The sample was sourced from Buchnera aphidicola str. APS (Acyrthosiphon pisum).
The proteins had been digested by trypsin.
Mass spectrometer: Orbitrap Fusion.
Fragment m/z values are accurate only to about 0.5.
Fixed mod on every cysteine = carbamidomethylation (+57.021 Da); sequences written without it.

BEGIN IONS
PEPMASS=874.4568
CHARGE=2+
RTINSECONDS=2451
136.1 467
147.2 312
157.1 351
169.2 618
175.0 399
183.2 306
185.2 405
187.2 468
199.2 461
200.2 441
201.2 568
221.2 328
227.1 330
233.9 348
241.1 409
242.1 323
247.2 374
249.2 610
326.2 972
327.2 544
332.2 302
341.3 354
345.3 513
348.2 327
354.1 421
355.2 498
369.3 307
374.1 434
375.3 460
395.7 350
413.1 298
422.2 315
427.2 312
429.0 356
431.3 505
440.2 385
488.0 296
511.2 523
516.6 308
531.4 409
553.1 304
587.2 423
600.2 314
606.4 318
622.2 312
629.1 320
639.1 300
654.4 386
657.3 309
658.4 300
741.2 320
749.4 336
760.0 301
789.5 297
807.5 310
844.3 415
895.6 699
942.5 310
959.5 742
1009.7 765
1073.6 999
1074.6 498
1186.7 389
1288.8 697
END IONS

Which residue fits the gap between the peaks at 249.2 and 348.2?
Observed 99.0, residue mass 99.1, matched to valine (V).

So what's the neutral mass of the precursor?
Subtract 1.00728 from the m/z and multiply the result by 2: 1746.899 Da.

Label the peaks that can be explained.
175.0 -> y1 +R, 345.3 -> y3 +GL, 531.4 -> y5 +AD, 749.4 -> y7 +AM[+15.9949], 959.5 -> y9 +PI, 1073.6 -> y10 +N, 1186.7 -> y11 +I, 249.2 -> b2 +M[+15.9949]T, 348.2 -> b3 +V, 789.5 -> b7, 157.1 -> y1-H2O, 221.2 -> a2, 1074.6 -> y10 M+1

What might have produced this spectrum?
M[+15.9949]TVTLINPIAM[+15.9949]ADGLR (99%)

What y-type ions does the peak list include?
y1, y3, y5, y7, y9, y10 and y11.